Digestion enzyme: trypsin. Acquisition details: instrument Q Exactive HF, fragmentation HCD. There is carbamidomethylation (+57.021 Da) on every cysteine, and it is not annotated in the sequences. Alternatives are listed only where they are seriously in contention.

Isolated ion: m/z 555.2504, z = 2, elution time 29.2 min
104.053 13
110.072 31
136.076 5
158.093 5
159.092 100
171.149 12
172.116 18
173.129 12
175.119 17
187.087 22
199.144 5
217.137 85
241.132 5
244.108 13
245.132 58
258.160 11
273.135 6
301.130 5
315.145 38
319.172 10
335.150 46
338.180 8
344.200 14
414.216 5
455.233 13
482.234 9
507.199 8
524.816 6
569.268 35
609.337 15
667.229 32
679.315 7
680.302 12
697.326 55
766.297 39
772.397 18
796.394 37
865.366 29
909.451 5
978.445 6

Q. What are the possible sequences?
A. MLVVCGDCR (confident, 99%)

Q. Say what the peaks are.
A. 175.119 is y1, 335.150 is y2, 507.199 is y4, 667.229 is y5, 766.297 is y6, 865.366 is y7, 978.445 is y8, 245.132 is b2, 344.200 is b3, 158.093 is y1-NH3, 217.137 is a2, 171.149 is internal-VV-CO, 199.144 is internal-VV, 104.053 is immonium M
Probably mixed in: AGWVQSYGSR (2+), giving 315.145 is b3, 319.172 is y3, 414.216 is b4, 482.234 is y4, 569.268 is y5, 697.326 is y6, 796.394 is y7